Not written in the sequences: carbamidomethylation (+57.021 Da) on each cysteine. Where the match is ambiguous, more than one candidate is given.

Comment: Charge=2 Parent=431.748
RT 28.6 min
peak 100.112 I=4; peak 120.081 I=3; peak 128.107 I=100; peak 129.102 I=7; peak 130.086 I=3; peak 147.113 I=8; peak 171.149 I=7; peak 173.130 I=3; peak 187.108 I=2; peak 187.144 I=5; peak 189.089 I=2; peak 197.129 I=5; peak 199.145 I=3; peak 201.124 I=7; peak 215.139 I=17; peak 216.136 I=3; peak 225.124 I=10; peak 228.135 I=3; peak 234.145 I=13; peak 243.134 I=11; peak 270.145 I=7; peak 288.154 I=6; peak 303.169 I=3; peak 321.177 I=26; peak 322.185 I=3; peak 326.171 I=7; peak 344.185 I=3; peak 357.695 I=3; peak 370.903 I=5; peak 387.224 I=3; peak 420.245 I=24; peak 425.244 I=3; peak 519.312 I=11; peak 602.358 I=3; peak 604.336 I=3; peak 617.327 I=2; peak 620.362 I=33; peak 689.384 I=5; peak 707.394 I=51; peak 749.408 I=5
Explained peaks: y1 147.113; y2 234.145; y3 321.177; y4 420.245; y5 519.312; y6 620.362; y7 707.394; b2 243.134; b3 344.185; y1-H2O 129.102; y1-NH3 130.086; y2-H2O 216.136; y3-H2O 303.169; y7-H2O 689.384; b2-H2O 225.124; b3-H2O 326.171; b4-H2O 425.244; a1 128.107; a2 215.139; int VV-CO 171.149; int TV-CO 173.130; int VS 187.108; int ST 189.089; int VV 199.145; int TV 201.124; int STV-H2O 270.145; int STV 288.154; int STVV 387.224
Assignment: (+42.01)-ISTVVSSK
Confidence in the match: 99%
PTMs: acetylation on the N-terminus | Elemental formula: C37H67N9O14 | Cleavages seen: 7 of 7 | Source protein: Signal recognition particle 14 kDa protein (SRP14, P37108) | Protein positions: 67-74 | Order not shown by the fragments: none

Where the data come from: Sample source (organism): Homo sapiens. Proteins were proteolysed with trypsin. The method of fragmentation was HCD.